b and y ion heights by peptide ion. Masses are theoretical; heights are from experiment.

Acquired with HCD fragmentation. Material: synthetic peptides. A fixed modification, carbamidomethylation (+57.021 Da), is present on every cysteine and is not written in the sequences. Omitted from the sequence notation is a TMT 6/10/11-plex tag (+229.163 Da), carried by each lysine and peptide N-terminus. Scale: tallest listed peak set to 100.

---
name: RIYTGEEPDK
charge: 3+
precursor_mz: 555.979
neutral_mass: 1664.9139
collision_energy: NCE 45
Mz: [193.639,250.181,294.681,331.713,376.276,382.237,386.271,410.748,475.269,491.303,499.355,539.790,588.355,645.830,662.419,717.398,820.488,846.441,903.462,949.530,1078.573,1167.573,1290.653]
I: [19,3,12,3,100,3,17,10,26,62,2,7,61,4,3,4,9,1,4,21,7,1,3]
ann: ["b1++","b2++","y3++","b3++","y1","b4++","b1","b5++","b6++","y2","b2","b7++","y3","b9++","b3","y4","b5","y5","y6","b6","b7","y8","b9"]

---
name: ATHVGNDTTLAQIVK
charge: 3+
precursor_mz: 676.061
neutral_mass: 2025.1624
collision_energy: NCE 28
Mz: [238.176,270.161,319.695,348.206,358.747,376.276,402.255,405.227,462.740,475.344,513.264,539.314,563.788,588.428,620.330,638.382,655.849,695.404,716.487,719.878,776.420,787.524,809.447,825.954,900.608,924.474,1001.656,1025.521,1102.703,1126.569,1239.653,1310.690]
I: [2,2,3,2,3,42,1,7,23,100,19,11,45,55,52,9,74,2,53,79,20,49,2,3,11,3,5,2,2,2,3,5]
ann: ["y2++","b3++","b4++","b5++","y4++","y1","b2","b6++","b7++","y2","b8++","b3","b9++","y3","b10++","b4","b11++","b5","y4","b12++","b13++","y5","b6","b14++","y6","b7","y7","b8","y8","b9","b10","b11"]

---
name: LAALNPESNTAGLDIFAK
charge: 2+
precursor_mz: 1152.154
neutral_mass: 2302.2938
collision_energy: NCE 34
Mz: [343.254,376.276,414.291,447.313,485.328,594.381,598.413,707.465,712.456,822.492,938.551,992.598,1025.583,1063.635,1139.626,1164.683,1240.673,1278.725,1365.758,1591.853,1596.843]
I: [41,44,60,30,96,38,68,48,100,24,12,23,4,12,8,12,5,5,16,29,5]
ann: ["b1","y1","b2","y2","b3","y3","b4","y4","b5","y5","b7","y7","b8","y8","b9","y9","b10","y10","y11","y13","b14"]

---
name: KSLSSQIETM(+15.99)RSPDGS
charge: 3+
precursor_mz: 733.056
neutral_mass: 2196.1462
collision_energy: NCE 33
Mz: [106.050,163.071,278.098,294.218,337.734,375.151,394.276,437.792,462.183,481.308,545.337,587.428,601.879,618.284,666.400,716.924,765.320,787.544,866.367,874.576,912.008,961.608,995.410,1089.667,1108.494,1236.552]
I: [2,2,2,6,14,16,27,28,8,19,100,5,56,8,55,19,3,3,11,4,3,3,14,5,7,3]
ann: ["y1","y2","y3","b1++","b2++","y4","b3++","b4++","y5","b5++","b6++","b1","b7++","y6","b8++","b9++","y7","b3","y8","b4","b12++","b5","y9","b6","y10","y11"]

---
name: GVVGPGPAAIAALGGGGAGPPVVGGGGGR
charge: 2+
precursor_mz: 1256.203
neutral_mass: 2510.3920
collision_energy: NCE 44
Mz: [175.119,232.140,287.192,289.162,346.183,386.260,403.205,460.226,485.328,542.350,559.295,658.363,696.424,755.416,852.469,864.514,909.490,935.551,980.527,1037.549,1048.635,1094.570,1119.672,1151.592,1190.709,1208.613,1321.697,1392.734,1463.771,1576.855,1647.893,1718.930,1815.982,1873.004,1970.057]
I: [9,2,82,3,3,100,6,15,47,40,11,2,22,6,19,16,11,19,5,5,8,5,7,6,4,18,9,9,15,6,5,1,3,2,3]
ann: ["y1","y2","b1","y3","y4","b2","y5","y6","b3","b4","y7","y8","b6","y9","y10","b8","y11","b9","y12","y13","b10","y14","b11","y15","b12","y16","y17","y18","y19","y20","y21","y22","y23","y24","y25"]

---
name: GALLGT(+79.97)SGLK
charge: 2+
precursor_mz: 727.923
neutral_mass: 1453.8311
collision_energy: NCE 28
Mz: [287.192,358.229,376.276,471.313,489.360,546.381,584.397,633.413,641.418,871.449,909.464,966.486,984.533,1079.570,1097.617]
I: [14,40,70,57,13,23,49,100,20,8,2,2,6,9,7]
ann: ["b1","b2","y1","b3","y2","y3","b4","y4","b5","y6","b7","b8","y7","b9","y8"]

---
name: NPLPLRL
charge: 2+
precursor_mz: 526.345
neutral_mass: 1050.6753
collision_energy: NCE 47
Mz: [132.102,288.203,344.213,401.287,441.266,460.798,498.340,554.350,611.424,651.403,708.477]
I: [2,5,100,1,25,1,15,38,2,2,13]
ann: ["y1","y2","b1","y3","b2","b6++","y4","b3","y5","b4","y6"]

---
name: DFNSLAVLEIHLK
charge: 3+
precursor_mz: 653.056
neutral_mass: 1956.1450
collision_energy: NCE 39
Mz: [313.713,345.197,370.255,376.276,434.776,489.360,491.318,492.266,606.308,626.419,693.341,739.503,806.425,868.545,877.462,976.530,981.629,1080.698,1089.614,1151.735,1218.657,1331.741]
I: [48,8,7,88,2,100,3,5,12,70,49,24,29,15,85,48,13,4,11,3,20,2]
ann: ["y3++","b1","y4++","y1","y5++","y2","y6++","b2","b3","y3","b4","y4","b5","y5","b6","b7","y6","y7","b8","y8","b9","b10"]

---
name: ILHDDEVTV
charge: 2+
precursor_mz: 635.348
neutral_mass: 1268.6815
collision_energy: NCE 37
Mz: [110.071,118.086,219.134,343.254,354.716,412.229,456.338,476.750,526.285,593.397,708.424,823.451,952.494]
I: [6,1,11,7,19,100,18,82,6,6,3,5,6]
ann: ["imm. H","y1","y2","b1","b4++","b5++","b2","b6++","b7++","b3","b4","b5","b6"]